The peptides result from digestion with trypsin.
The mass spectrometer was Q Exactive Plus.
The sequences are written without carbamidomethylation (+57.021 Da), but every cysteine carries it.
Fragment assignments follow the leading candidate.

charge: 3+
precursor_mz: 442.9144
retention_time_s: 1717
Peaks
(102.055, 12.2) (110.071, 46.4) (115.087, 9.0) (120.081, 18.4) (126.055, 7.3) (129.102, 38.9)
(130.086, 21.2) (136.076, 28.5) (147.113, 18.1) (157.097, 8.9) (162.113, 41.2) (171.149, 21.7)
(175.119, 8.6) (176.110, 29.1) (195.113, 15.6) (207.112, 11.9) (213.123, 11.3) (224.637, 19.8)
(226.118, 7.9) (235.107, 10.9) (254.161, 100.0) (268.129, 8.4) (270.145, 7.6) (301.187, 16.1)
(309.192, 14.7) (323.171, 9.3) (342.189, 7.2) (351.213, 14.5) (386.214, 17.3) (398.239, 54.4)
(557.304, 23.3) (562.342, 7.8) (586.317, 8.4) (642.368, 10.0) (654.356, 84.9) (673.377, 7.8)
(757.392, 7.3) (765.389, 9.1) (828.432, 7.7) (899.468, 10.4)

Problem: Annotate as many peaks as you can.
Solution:
y2 +PP: 213.123
y5 +STR: 557.304
y6 +P: 654.356
b2 +RP: 254.161
b3 +P: 351.213
b3++: 176.110
b4++ +P: 224.637
b6 +PQ: 673.377
y2-H2O: 195.113
y7-NH3: 765.389
int. PPQ: 323.171

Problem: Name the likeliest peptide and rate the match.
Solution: RPPPPQPSTRPP, probability 0.99

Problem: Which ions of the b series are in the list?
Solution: b2, b3, b4 and b6.

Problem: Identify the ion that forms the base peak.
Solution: m/z: 254.161 | Ion: b2 | Description: the first 2 residues (RP), charge 1+